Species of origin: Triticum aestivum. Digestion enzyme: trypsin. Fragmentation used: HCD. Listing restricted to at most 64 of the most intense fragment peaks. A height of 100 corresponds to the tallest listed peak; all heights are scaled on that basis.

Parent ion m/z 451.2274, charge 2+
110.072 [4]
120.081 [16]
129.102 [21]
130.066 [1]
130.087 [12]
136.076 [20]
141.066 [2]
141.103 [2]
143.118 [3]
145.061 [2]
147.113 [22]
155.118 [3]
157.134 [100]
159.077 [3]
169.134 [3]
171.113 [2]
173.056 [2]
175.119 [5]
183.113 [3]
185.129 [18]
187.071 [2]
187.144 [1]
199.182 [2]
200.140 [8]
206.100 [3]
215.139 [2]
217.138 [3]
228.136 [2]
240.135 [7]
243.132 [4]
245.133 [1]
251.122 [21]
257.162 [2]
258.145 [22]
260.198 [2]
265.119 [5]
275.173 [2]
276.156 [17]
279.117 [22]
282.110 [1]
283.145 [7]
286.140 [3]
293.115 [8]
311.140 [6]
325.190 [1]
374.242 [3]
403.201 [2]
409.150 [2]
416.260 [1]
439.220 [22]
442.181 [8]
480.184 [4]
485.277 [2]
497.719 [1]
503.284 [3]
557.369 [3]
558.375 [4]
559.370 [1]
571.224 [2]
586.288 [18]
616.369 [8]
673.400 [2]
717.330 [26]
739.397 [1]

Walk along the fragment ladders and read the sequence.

At charge 2+, a precursor m/z of 451.2274 gives a neutral mass of 900.440 Da.

y series, reading in from the C-terminus, initial value water plus a proton (19.018):
y1 147.113: +128.095 = K
y2 276.156: +129.043 = E
y3 439.220: +163.064 = Y
y4 586.288: +147.068 = F
y5 717.330: +131.042 = M
Last y ion to MH+: 184.12 = perhaps A + L/I (order unknown)

These singly charged ions give only part of the sequence: [184.12 Da]MFYEK.

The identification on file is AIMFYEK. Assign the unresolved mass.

184.12 Da is AI, whose residues add up to 184.121.
The whole peptide comes to 900.442 Da, against 900.440 measured.

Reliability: confident
Identified fragments: 120.081 imm. F | 129.102 y1-H2O | 130.087 y1-NH3 | 136.076 imm. Y | 147.113 y1 | 157.134 a2 | 185.129 b2 | 217.138 IM-CO internal | 245.133 IM internal | 251.122 MF-CO internal | 258.145 y2-H2O | 265.119 YE-CO internal | 276.156 y2 | 279.117 MF internal | 283.145 FY-CO internal | 293.115 YE internal | 311.140 FY internal | 439.220 y3 | 442.181 MFY internal | 571.224 MFYE internal | 586.288 y4 | 717.330 y5